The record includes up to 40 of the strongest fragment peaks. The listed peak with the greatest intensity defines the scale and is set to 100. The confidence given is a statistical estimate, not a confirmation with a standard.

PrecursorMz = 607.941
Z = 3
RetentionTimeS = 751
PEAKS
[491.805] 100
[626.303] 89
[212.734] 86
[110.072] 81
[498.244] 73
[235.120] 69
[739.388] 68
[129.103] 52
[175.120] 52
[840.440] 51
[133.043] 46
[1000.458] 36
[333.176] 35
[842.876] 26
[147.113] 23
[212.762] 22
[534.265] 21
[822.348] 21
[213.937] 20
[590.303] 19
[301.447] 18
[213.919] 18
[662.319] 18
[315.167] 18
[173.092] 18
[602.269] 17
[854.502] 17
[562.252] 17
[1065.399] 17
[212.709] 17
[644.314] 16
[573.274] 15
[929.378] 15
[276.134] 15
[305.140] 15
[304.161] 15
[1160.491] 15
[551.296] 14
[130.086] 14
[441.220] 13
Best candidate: HPGIEQC(+57.02)C(+57.02)TLQGHER
Confidence: 99%
PTMs: carbamidomethylation on C7 and carbamidomethylation on C8; Chemical formula: C73H116N26O25S2; Theoretical neutral mass: 1820.8046 Da; Share of listed intensity explained: 58%; Cleavages seen: 12 of 14; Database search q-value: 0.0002; Source protein: Vitamin D-binding protein (gc, A0A0R4ITN2); Taxon: Danio rerio; Stretches of unproven order: G3-E5
Matched peaks: 110.072 immonium H, 133.043 immonium C(cam), 175.120 y(1), 235.120 b(2), 304.161 y(2), 305.140 y(5)-NH3++, 441.220 y(3), 498.244 y(4), 534.265 b(5), 562.252 y(14)+++, 602.269 precursor-NH3+++, 626.303 y(5), 644.314 b(6)-H2O, 662.319 b(6), 739.388 y(6), 822.348 b(7), 840.440 y(7), 842.876 y(14)++, 1000.458 y(8), 1160.491 y(9)

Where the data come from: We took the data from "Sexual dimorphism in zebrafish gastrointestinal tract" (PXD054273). The material is from Danio rerio. Sample conditions: material: gastrointestinal tract. Proteolytic enzyme: trypsin. Instrument = Q Exactive HF; fragmentation = HCD.